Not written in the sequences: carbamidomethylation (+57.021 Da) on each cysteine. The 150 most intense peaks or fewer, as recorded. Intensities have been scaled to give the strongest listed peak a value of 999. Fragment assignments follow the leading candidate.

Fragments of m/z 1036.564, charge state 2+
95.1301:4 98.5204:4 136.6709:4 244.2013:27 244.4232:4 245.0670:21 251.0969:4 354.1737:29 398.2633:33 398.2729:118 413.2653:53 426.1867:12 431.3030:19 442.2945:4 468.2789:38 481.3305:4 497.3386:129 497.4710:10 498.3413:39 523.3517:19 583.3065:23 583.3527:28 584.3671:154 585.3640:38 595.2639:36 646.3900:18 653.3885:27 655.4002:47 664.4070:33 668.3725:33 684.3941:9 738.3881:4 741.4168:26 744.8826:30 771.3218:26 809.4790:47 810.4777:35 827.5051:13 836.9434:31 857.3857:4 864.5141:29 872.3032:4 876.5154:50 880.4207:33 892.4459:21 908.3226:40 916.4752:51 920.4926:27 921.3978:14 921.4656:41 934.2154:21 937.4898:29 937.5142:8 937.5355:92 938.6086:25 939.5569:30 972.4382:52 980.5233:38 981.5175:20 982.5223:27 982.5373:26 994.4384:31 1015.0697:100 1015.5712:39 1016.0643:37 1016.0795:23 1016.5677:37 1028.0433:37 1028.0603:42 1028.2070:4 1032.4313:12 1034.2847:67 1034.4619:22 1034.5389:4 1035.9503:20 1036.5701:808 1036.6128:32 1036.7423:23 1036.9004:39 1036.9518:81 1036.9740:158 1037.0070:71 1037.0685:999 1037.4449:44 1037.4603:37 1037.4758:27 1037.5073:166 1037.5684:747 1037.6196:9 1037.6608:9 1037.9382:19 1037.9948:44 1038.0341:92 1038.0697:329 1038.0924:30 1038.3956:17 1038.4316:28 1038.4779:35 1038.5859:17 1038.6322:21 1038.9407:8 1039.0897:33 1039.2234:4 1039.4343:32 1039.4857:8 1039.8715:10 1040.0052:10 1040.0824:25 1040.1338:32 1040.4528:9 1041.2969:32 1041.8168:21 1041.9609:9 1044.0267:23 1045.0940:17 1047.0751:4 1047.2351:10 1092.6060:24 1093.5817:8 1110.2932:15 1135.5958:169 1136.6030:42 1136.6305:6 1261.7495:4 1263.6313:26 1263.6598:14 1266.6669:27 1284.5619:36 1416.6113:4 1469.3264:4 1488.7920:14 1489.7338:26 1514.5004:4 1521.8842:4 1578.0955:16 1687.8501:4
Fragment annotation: nothing assigned
Putative peptide: not identified
Measured neutral mass: 2071.113 Da

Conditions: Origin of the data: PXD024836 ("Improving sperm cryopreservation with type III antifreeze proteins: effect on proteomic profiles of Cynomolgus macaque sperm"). Recorded for this sample: organism: Macaca fascicularis; material: sperm. The enzyme used for digestion was trypsin. Acquired on timsTOF Pro.